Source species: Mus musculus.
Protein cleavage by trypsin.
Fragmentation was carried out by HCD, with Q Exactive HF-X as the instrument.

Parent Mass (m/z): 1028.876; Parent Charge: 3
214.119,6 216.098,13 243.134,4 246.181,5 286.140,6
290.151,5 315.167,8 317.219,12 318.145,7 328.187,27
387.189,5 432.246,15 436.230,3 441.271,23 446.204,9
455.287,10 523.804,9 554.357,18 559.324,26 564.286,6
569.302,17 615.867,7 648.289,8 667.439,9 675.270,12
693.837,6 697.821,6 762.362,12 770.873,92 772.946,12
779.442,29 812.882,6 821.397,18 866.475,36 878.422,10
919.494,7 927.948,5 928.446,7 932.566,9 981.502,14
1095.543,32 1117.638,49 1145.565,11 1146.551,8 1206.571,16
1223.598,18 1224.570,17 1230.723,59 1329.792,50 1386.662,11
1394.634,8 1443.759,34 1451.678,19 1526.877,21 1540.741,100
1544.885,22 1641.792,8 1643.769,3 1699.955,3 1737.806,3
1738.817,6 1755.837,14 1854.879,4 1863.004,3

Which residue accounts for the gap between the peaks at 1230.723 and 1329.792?
The spacing comes out at 99.069. That corresponds to valine (V), residue mass 99.068.

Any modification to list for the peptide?
No reportable modification.

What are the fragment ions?
1540.741 -> y14, 770.873 -> y14^2, 1230.723 -> b11, 1329.792 -> b12, 1117.638 -> b10, 866.475 -> y8, 1095.543 -> y10, 779.442 -> y7, 328.187 -> b3, 559.324 -> b10^2, 441.271 -> b4, 1544.885 -> b14, 1526.877 -> b14-18, 554.357 -> b5, 1223.598 -> y11, 821.397 -> y15^2, 569.302 -> y5, 1206.571 -> y11-17, 432.246 -> y4, 981.502 -> y9, 1755.837 -> y16, 216.098 -> int(NT), 762.362 -> y14-17^2, 675.270 -> int(PGYQND), 772.946 -> b14^2, 317.219 -> y3, 1145.565 -> y21^2, 1386.662 -> y12, 455.287 -> int(VELL), 878.422 -> y16^2, 523.804 -> b9^2, 667.439 -> b6, 932.566 -> b8, 446.204 -> int(PGYQ), 1641.792 -> y15, 315.167 -> int(VNT), 615.867 -> b11^2, 318.145 -> int(PGY), 928.446 -> y17^2 iso1, 693.837 -> y12^2, 214.119 -> int(VN), 1738.817 -> y16-17, 286.140 -> int(DAV), 812.882 -> y15-17^2, 927.948 -> y17^2, 246.181 -> y2, 243.134 -> int(EL), 436.230 -> int(HNAL), 1737.806 -> y16-18

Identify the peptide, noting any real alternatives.
VVELLLQHNALVNTPGYQNDSPLHDAVK, high, 99%

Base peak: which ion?
m/z 1540.741 is assigned as y14, that is, the last 14 residues (PGYQNDSPLHDAVK), charge 1+.